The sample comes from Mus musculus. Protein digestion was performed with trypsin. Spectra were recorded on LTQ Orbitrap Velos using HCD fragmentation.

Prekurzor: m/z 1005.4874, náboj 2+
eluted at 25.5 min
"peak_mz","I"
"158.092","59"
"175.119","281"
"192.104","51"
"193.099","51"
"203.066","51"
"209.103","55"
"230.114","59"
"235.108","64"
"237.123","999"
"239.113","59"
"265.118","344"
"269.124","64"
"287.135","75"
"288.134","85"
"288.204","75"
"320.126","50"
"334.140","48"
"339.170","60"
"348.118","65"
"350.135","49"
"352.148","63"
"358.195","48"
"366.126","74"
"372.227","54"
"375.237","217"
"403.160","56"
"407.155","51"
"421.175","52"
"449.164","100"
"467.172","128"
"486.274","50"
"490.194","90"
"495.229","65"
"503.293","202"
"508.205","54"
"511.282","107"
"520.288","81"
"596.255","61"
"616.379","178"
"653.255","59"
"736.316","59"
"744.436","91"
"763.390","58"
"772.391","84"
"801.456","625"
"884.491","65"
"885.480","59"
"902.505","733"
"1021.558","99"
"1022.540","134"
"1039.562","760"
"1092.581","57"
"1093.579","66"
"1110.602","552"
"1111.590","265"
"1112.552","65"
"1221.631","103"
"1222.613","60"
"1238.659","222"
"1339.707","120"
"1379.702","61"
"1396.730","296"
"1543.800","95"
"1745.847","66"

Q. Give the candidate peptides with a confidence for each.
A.
#1 TYSDFGTQAHTGQLQSIR	confident

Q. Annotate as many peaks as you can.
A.
175.119  y1
288.204  y2
375.237  y3
503.293  y4
616.379  y5
744.436  y6
801.456  y7
902.505  y8
1039.562  y9
520.288  y9^2
1110.602  y10
1238.659  y11
1339.707  y12
1396.730  y13
1543.800  y14
1745.847  y16
265.118  b2
352.148  b3
467.172  b4
158.092  y1-NH3
884.491  y8-H2O
885.480  y8-NH3
1021.558  y9-H2O
1022.540  y9-NH3
511.282  y9-H2O^2
1092.581  y10-H2O
1093.579  y10-NH3
1221.631  y11-NH3
1379.702  y13-NH3
763.390  y14-H2O^2
334.140  b3-H2O
449.164  b4-H2O
653.255  b6-H2O
596.255  b11-H2O^2
237.123  a2
203.066  int(SD)
209.103  int(AH)
230.114  int(TQ)
239.113  int(HT)
269.124  int(GTQ-H2O)
287.135  int(GTQ)
320.126  int(DFG)
350.135  int(SDF)
407.155  int(SDFG)

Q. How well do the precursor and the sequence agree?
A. Calculation gives m/z 1005.4874, hence an error of 0.0 ppm.

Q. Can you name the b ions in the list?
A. b2, b3 and b4.

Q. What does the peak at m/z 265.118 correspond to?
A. The peak at m/z 265.118 is the ion b2, which here means the first 2 residues (TY), charge 1+.